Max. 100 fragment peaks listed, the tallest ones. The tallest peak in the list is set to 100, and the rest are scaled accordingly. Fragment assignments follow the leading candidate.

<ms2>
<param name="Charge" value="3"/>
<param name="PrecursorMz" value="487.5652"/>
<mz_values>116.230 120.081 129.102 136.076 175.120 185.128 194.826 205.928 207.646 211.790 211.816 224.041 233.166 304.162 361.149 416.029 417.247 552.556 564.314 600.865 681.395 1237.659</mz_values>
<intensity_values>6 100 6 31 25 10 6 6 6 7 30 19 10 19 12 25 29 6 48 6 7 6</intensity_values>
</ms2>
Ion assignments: y1 at 175.120, y2 at 304.162, y3 at 417.247, y4 at 564.314, imm(F) at 120.081, imm(Y) at 136.076
Top hit: YNGAAFDSAFIER
Est. probability: 90%
PTMs: none
Calculated monoisotopic mass: 1459.6732 Da
Precursor error: +0.4 ppm
Intensity explained: 60%
Bond coverage: 4 of 12
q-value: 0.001
From protein: Surfactin synthase subunit 2 (srfAB, Q04747)
Taxon: Bacillus subtilis
Measured neutral mass: 1459.674 Da

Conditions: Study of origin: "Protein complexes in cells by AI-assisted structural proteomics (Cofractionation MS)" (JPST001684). In terms of species, the sample is from Bacillus subtilis subsp. subtilis str. 168. The protein sample was treated with trypsin for digestion. Acquired on Q Exactive.